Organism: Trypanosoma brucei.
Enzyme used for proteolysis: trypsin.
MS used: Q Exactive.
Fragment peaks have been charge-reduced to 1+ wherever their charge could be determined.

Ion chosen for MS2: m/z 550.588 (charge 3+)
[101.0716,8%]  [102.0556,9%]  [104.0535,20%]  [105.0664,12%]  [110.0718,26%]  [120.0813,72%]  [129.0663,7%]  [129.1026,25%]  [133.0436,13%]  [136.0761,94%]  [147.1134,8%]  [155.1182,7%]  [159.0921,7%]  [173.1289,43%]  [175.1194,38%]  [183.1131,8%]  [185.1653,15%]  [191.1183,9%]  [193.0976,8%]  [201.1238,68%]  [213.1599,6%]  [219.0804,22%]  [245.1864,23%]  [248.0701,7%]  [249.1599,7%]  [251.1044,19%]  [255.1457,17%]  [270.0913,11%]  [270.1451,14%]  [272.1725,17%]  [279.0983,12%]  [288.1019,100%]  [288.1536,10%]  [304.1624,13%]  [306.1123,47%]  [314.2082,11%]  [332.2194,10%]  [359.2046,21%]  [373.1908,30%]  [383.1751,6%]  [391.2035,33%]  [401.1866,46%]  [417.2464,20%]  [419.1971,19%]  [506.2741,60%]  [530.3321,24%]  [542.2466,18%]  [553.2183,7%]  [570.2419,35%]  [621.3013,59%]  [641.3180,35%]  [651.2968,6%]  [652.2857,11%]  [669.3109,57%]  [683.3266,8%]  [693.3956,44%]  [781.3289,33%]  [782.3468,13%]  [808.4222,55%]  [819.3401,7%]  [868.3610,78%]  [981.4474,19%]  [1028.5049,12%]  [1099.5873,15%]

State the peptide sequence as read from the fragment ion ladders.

The precursor appears at m/z 550.588 with charge 3+; its neutral mass is 1648.742 Da.

y ions: C-terminus first, starting mass water plus a proton (19.018):
y1 175.1194: +156.1016 = R
y2 272.1725: +97.0531 = P
y3 359.2046: +87.0321 = S
y4 506.2741: +147.0695 = F
y5 621.3013: +115.0272 = D
y6 781.3289: +160.0276 = C(+57.02)
y7 868.3610: +87.0321 = S
y8 981.4474: +113.0864 = L/I
End of the y ladder to MH+: 668.30 = a gap, not read here

Series: b; read from: N-terminus; start: a proton (1.007):
b? 570.2419: +569.2346 = a gap, not read here
b? 669.3109: +99.0690 = V

The steps fix [569.2346]VLSC[Carbamidomethyl]DFSPR, where a mass stands for residues that they leave open. Read L as L or I.

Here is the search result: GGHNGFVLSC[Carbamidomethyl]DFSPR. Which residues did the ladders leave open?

569.2346 = GGHNGF (calculated 569.235)
The peptide's calculated mass is 1648.742 Da.

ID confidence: very strong, 99%
Fragment assignments:
110.0718  imm(H)
120.0813  imm(F)
133.0436  imm(C(cam))
175.1194  y1
255.1457  y2-NH3
272.1725  y2
359.2046  y3
506.2741  y4
542.2466  a6
553.2183  b6-NH3
570.2419  b6
621.3013  y5
641.3180  a7
651.2968  b7-H2O
652.2857  b7-NH3
669.3109  b7
781.3289  y6
868.3610  y7
981.4474  y8